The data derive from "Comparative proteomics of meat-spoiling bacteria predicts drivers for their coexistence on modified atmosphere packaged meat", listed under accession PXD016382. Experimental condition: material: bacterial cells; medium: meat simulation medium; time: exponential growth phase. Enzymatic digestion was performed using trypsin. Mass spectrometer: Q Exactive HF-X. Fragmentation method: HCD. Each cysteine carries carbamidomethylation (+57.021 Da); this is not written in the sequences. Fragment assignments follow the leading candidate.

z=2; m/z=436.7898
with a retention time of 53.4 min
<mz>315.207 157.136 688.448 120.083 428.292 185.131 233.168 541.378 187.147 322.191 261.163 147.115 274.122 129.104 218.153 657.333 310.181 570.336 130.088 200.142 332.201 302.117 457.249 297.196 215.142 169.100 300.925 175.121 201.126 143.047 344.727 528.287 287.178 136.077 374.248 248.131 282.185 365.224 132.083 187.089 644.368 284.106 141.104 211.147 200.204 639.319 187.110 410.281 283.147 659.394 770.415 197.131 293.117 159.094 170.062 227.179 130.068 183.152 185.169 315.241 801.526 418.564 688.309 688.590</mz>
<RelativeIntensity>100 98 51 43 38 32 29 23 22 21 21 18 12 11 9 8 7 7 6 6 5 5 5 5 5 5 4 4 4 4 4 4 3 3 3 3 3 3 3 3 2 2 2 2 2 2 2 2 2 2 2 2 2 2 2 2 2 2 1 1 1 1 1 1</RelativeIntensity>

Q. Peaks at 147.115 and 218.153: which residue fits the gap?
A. Observed difference: 71.038. Matching residue: alanine (A). Residue mass: 71.037.

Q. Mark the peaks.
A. 147.115 is y1+ +K, 218.153 is y2+ +A, 315.207 is y3+ +P, 428.292 is y4+ +L, 541.378 is y5+ +I, 688.448 is y6+ +F, 344.727 is y6++, 801.526 is y7+ +L, 185.131 is b2+ +AL, 332.201 is b3+ +F, 129.104 is y1-H2O+, 130.088 is y1-NH3+, 200.142 is y2-H2O+, 201.126 is y2-NH3+, 297.196 is y3-H2O+, 410.281 is y4-H2O+, 157.136 is a2+, 141.104 is int. PA-CO, 169.100 is int. PA, 183.152 is int. LP-CO, 211.147 is int. LP, 227.179 is int. IL, 233.168 is int. LF-CO, 261.163 is int. LF, 282.185 is int. LPA, 374.248 is int. LFI, 120.083 is imm(F)

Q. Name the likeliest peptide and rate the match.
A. ALFILPAK - confident

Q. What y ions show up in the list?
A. y1, y2, y3, y4, y5, y6 and y7.